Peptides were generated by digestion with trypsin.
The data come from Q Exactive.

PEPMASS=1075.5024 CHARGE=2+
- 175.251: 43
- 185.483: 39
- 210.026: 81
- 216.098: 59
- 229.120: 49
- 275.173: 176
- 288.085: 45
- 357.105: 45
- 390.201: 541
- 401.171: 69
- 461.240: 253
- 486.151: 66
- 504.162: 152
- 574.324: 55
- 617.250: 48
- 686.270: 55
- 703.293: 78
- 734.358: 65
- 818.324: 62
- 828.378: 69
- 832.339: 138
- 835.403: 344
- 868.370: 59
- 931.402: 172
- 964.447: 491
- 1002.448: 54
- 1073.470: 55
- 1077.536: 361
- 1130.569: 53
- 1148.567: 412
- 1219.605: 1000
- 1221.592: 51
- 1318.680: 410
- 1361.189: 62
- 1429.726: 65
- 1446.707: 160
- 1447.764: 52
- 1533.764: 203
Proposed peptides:
* IDGDSESQVAAIETC(cam)IADGAK - 0.99
Chemical formula: C87H144N24O37S
Calculated monoisotopic mass: 2148.9845 Da
Precursor error: +2.7 ppm
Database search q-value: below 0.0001
Assigned peaks: {"275.173": "y3", "390.201": "y4", "461.240": "y5", "574.324": "y6", "734.358": "y7", "835.403": "y8", "964.447": "y9", "1077.536": "y10", "1148.567": "y11", "1219.605": "y12", "1318.680": "y13", "1533.764": "y15", "229.120": "b2", "401.171": "b4", "617.250": "b6", "832.339": "b8", "931.402": "b9", "1002.448": "b10", "1073.470": "b11", "1130.569": "y11-H2O", "1429.726": "y14-NH3", "686.270": "b7-H2O", "216.098": "int SQ", "288.085": "int DGD"}